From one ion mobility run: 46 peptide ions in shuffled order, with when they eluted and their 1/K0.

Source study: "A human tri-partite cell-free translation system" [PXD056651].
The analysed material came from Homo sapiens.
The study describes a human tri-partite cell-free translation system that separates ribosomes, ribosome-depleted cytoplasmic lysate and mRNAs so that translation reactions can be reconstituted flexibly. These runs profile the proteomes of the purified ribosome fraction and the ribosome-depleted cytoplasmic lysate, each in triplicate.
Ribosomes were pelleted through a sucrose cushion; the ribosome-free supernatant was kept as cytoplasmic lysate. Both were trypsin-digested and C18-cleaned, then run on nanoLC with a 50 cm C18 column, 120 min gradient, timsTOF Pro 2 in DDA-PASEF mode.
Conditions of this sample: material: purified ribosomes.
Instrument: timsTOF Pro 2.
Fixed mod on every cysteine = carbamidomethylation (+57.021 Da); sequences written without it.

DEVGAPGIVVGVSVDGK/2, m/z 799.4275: 76.0 min, 1/K0 1.033
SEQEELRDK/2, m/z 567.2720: 9.7 min, 1/K0 0.865
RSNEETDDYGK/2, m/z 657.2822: 8.9 min, 1/K0 0.928
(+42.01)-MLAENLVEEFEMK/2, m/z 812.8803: 106.0 min, 1/K0 1.069
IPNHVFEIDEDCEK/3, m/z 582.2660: 52.9 min, 1/K0 0.807
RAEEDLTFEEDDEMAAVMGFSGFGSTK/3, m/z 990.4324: 100.3 min, 1/K0 1.044
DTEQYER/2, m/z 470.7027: 10.9 min, 1/K0 0.791
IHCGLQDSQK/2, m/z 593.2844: 11.4 min, 1/K0 0.882
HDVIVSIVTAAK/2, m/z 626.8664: 62.8 min, 1/K0 0.933
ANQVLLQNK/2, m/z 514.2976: 26.2 min, 1/K0 0.856
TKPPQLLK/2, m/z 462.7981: 25.3 min, 1/K0 0.824
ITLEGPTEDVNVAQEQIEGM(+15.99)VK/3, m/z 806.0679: 79.8 min, 1/K0 0.996
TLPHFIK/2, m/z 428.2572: 40.8 min, 1/K0 0.784
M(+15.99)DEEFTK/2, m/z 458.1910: 15.9 min, 1/K0 0.795
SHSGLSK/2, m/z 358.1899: 1.8 min, 1/K0 0.693
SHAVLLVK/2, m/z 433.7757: 27.4 min, 1/K0 0.806
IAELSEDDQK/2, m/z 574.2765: 23.0 min, 1/K0 0.892
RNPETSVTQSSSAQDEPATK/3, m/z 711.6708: 18.5 min, 1/K0 0.866
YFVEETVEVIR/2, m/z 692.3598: 74.1 min, 1/K0 0.972
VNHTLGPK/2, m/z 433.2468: 9.8 min, 1/K0 0.786
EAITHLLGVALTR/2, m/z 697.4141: 80.2 min, 1/K0 1.000
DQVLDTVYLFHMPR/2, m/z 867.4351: 94.6 min, 1/K0 1.144
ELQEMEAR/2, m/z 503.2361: 22.6 min, 1/K0 0.836
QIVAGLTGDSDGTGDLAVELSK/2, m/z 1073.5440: 82.5 min, 1/K0 1.197
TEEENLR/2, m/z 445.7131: 11.7 min, 1/K0 0.778
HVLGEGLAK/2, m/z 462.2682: 23.2 min, 1/K0 0.833
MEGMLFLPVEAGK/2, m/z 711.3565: 94.5 min, 1/K0 0.968
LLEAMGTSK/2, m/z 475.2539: 34.4 min, 1/K0 0.806
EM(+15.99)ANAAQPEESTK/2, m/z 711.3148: 11.4 min, 1/K0 0.956
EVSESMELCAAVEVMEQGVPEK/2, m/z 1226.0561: 101.1 min, 1/K0 1.263
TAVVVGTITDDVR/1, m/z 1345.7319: 61.6 min, 1/K0 1.549
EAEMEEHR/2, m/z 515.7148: 8.9 min, 1/K0 0.820
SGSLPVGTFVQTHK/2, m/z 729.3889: 53.6 min, 1/K0 1.060
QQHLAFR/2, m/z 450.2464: 19.1 min, 1/K0 0.788
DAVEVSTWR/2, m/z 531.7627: 47.9 min, 1/K0 0.844
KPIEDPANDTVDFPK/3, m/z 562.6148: 50.1 min, 1/K0 0.779
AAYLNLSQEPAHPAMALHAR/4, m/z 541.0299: 58.5 min, 1/K0 0.864
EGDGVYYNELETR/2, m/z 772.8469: 50.4 min, 1/K0 1.021
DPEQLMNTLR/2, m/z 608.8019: 67.5 min, 1/K0 0.900
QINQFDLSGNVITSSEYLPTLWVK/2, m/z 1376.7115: 104.6 min, 1/K0 1.381
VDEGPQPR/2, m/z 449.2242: 45.3 min, 1/K0 0.775
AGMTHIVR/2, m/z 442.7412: 16.3 min, 1/K0 0.809
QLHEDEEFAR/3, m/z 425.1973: 22.0 min, 1/K0 0.761
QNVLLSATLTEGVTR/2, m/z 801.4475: 77.4 min, 1/K0 1.063
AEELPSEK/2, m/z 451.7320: 18.4 min, 1/K0 0.782
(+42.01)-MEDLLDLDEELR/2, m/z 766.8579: 105.6 min, 1/K0 1.052